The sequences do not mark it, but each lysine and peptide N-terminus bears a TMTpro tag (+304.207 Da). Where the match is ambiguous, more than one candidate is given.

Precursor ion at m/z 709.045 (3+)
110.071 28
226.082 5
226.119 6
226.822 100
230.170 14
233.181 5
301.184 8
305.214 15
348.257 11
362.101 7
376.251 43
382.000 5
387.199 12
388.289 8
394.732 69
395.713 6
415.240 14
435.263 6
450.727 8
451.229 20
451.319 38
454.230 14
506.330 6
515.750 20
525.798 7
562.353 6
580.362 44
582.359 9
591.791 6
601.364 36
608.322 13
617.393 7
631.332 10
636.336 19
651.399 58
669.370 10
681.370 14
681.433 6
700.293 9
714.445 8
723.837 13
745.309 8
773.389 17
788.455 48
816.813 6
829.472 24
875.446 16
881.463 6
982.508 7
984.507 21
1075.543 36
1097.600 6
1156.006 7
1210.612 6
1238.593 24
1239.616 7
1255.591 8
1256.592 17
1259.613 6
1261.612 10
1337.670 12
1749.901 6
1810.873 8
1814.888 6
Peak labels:
y4(2+)	394.73
y3	651.40
y4	788.46
y2	580.36
b1	376.25
y1	451.32
b3	601.36
b7	1075.54
immonium H	110.07
b5	829.47
b8	1238.59
b11(2+)	773.39
y12(2+)	875.45
tag ion	305.21
int PQID	454.23
b9	1337.67
a1	348.26
int PQIDMD	700.29
b4	714.45
int DMD	362.10
y6(2+)	525.80
y5-H2O(2+)	435.26
a8	1210.61
int PQ	226.12
y2-H2O	562.35
Proposed sequence: APQIDMDYVHAEK - 99%
PTMs: only the fixed ones; Chemical formula: C82[13C]14H151N19[15N]4O28S; Intensity explained: 55%; Bond coverage: 10 of 12; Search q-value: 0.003; Source protein: Thiol oxidoreductase (Bd0577, Q6MQA2); Position in protein: 20-32; Organism: Bdellovibrio bacteriovorus; Precursor neutral mass: 2124.113 Da; Order not shown by the fragments: P2-Q3, M6-D7

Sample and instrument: enzyme=trypsin. Instrument for these spectra: Orbitrap Fusion Lumos.